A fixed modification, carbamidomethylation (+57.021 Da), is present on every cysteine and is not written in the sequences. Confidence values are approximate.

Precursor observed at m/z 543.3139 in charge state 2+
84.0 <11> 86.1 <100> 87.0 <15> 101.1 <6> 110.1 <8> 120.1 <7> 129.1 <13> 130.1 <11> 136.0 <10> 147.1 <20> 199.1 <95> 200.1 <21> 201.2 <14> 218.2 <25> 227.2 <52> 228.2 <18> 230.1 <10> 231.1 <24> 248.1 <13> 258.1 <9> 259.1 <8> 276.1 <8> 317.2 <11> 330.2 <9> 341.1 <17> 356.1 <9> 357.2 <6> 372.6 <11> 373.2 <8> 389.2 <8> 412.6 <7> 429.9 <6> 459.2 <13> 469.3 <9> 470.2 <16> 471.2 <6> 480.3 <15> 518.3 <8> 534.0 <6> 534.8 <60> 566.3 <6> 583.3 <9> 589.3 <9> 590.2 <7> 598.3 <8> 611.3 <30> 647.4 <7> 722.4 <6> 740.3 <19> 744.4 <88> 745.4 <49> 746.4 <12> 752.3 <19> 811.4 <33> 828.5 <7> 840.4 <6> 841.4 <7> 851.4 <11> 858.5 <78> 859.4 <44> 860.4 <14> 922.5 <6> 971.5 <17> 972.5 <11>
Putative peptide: NLLELEVQK, probability 70%; NLLLDELQK, probability 30%
Matched peaks for the first candidate:
84.0 <11> [n/a] 86.1 <100> [imm(L/I)] 87.0 <15> [n/a] 101.1 <6> [n/a] 110.1 <8> [n/a] 120.1 <7> [n/a] 129.1 <13> [y1-H2O] 130.1 <11> [n/a] 136.0 <10> [n/a] 147.1 <20> [y1] 199.1 <95> [n/a] 200.1 <21> [n/a] 201.2 <14> [n/a] 218.2 <25> [n/a] 227.2 <52> [n/a] 228.2 <18> [b2] 230.1 <10> [n/a] 231.1 <24> [n/a] 248.1 <13> [n/a] 258.1 <9> [y2-NH3] 259.1 <8> [n/a] 276.1 <8> [n/a] 317.2 <11> [n/a] 330.2 <9> [n/a] 341.1 <17> [b3] 356.1 <9> [n/a] 357.2 <6> [n/a] 372.6 <11> [n/a] 373.2 <8> [y6++] 389.2 <8> [n/a] 412.6 <7> [n/a] 429.9 <6> [y7++] 459.2 <13> [n/a] 469.3 <9> [n/a] 470.2 <16> [b4] 471.2 <6> [b4 13C] 480.3 <15> [n/a] 518.3 <8> [n/a] 534.0 <6> [n/a] 534.8 <60> [n/a] 566.3 <6> [b5-NH3] 583.3 <9> [b5] 589.3 <9> [n/a] 590.2 <7> [n/a] 598.3 <8> [n/a] 611.3 <30> [n/a] 647.4 <7> [n/a] 722.4 <6> [n/a] 740.3 <19> [n/a] 744.4 <88> [n/a] 745.4 <49> [n/a] 746.4 <12> [n/a] 752.3 <19> [n/a] 811.4 <33> [b7] 828.5 <7> [n/a] 840.4 <6> [y7-H2O] 841.4 <7> [y7-NH3] 851.4 <11> [n/a] 858.5 <78> [y7] 859.4 <44> [y7 13C] 860.4 <14> [n/a] 922.5 <6> [b8-NH3] 971.5 <17> [y8] 972.5 <11> [y8 13C]

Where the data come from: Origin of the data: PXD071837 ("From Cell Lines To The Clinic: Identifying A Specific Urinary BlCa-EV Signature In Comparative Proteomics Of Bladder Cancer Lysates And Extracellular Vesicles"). Sample from Homo sapiens. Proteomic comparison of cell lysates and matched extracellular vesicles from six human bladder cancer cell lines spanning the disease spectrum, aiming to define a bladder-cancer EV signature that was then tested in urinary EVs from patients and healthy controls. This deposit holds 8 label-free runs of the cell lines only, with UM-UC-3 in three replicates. The proteins had been digested by trypsin. The measurements used Orbitrap Eclipse as the mass spectrometer and HCD for fragmentation. Fragments were measured at unit resolution, so match them within 0.5 m/z.